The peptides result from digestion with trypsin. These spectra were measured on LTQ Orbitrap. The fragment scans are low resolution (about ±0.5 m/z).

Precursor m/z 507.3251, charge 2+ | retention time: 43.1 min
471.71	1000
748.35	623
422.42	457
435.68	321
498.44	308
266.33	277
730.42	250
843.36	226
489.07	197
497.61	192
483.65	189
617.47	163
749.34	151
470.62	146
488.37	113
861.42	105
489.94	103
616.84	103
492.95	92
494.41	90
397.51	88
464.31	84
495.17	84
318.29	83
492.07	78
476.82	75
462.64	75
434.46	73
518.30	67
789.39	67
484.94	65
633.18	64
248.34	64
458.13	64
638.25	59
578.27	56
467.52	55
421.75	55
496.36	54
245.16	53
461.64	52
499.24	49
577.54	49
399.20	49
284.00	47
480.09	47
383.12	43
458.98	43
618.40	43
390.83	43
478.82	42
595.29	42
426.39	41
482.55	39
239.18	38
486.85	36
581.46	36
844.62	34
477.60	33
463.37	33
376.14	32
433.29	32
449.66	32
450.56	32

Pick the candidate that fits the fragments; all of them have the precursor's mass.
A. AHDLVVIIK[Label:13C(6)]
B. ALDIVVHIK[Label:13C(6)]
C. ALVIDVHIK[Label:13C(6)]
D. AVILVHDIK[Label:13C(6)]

It is D, AVILVHDIK[Label:13C(6)].

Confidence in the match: almost certain
Fragment matches: {"471.71": "y8²⁺", "748.35": "b7", "422.42": "y7²⁺", "498.44": "prec-H2O²⁺", "266.33": "y2", "730.42": "y6 or b7-H2O", "843.36": "y7 or b8-H2O", "617.47": "y5", "749.34": "b7 iso1", "861.42": "b8", "518.30": "y4", "618.40": "y5 iso1"}